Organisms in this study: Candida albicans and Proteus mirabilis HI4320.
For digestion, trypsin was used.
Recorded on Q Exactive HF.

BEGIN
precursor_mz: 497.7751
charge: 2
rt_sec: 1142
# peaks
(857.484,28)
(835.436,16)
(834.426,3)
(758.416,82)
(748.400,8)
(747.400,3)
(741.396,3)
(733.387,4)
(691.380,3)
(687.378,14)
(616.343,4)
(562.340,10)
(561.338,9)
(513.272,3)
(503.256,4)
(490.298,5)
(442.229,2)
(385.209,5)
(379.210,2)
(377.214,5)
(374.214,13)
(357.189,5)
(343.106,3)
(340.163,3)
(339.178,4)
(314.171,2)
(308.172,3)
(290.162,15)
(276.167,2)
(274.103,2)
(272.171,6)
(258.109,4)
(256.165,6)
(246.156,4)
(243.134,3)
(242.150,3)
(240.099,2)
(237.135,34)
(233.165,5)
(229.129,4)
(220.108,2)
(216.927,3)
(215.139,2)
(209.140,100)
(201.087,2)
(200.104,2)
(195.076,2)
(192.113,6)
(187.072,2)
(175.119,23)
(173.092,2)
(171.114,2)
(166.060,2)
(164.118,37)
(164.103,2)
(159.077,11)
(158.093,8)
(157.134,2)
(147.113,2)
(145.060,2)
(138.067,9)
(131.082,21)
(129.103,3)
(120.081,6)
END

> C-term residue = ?
The residue is arginine (R).

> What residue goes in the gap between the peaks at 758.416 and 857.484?
Between the peaks lies a gap of 99.068, matching valine (V), for which the residue mass is 99.068.

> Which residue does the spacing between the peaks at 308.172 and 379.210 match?
For a gap of 71.038, the match is alanine (A), with residue mass 71.037.

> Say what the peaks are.
209.14 is a2 | 758.42 is y7 | 237.14 is b2 | 857.48 is y8 | 175.12 is y1 | 290.16 is b3-H2O | 687.38 is y6 | 374.21 is y3 | 158.09 is y1-NH3 | 256.17 is int AAL | 385.21 is int AALE | 357.19 is y3-NH3 | 616.34 is y5 | 503.26 is y4 | 229.13 is y2-NH3 | 258.11 is int EQ | 246.16 is y2 | 308.17 is b3 | 243.13 is int LE | 242.15 is int VAA | 741.40 is y7-NH3 | 200.10 is int QA | 442.23 is int ALEQ | 215.14 is int LE-CO | 240.10 is int EQ-H2O | 379.21 is b4 | 171.11 is int VA | 314.17 is int ALE

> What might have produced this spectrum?
HVAALEQAR
Confidence: 0.99
Other possibilities: nothing close

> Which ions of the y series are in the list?
y1, y2, y3, y4, y5, y6, y7 and y8.

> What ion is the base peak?
That's a2 at m/z 209.140, in other words the first 2 residues (HV), charge 1+, minus CO.